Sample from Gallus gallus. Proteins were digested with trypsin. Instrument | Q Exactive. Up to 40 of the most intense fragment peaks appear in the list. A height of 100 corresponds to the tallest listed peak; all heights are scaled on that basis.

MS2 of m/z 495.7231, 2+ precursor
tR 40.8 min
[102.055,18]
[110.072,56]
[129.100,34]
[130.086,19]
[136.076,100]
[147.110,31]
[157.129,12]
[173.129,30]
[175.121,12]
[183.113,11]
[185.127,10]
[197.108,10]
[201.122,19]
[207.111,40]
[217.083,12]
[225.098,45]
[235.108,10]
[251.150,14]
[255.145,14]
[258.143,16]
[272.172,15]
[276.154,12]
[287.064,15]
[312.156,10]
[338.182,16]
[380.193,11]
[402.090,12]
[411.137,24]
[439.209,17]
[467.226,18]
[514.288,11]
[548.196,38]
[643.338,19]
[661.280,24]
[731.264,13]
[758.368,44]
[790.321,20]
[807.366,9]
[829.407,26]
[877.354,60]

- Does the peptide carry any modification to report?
  Yes, the peptide bears methylthio (MMTS) blocking on C6.

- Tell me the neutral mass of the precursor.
  A neutral mass of 989.432 Da follows from (m/z − 1.00728) × 2.

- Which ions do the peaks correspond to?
  imm E = 102.055; imm H = 110.072; y1-NH3+ = 130.086; a2+ = 173.129; b2-H2O+ = 183.113; b2+ = 201.122; b3-H2O+ = 312.156; int ELH = 380.193; int HC(mmts)D = 402.090; y3+ = 411.137; int SELH = 467.226; y4+ = 548.196; y5+ = 661.280; y6+ = 790.321; y7+ = 877.354

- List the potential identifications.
  LSELHC(mmts)DK
Estimated confidence: confident, 99%

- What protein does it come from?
  Hemoglobin subunit beta (HBB, P02112), residues 89 to 96; it is shared, with other genes numbering 4.

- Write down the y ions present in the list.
  y3, y4, y5, y6 and y7.

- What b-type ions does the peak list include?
  b2.